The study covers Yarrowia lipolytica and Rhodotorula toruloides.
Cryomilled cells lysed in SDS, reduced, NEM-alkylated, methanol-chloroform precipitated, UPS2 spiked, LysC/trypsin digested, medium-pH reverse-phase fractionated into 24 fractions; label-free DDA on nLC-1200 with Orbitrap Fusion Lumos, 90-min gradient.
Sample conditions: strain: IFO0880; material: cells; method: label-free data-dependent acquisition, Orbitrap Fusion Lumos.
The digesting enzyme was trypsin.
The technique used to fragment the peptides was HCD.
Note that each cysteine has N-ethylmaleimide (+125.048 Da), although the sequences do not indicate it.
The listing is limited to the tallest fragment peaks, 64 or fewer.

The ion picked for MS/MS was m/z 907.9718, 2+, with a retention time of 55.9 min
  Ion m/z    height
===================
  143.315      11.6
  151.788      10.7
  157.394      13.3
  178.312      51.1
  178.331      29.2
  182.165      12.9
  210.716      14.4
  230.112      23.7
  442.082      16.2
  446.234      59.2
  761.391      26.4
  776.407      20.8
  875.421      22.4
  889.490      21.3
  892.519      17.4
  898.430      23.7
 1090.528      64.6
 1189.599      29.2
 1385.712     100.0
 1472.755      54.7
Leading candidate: SAAISPVVSQNPAFPSSR
How sure: 0.90
PTMs: none
Formula: C79H127N23O26
Theoretical neutral mass: 1813.9323 Da
Precursor error: -1.8 ppm
Bond coverage: 8 of 17
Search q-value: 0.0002
Observed mass: 1813.929 Da
Matched peaks: 1385.712: y13, 1090.528: y10, 446.234: y4, 1472.755: y14, 1189.599: y11, 761.391: y7, 230.112: b3, 875.421: y8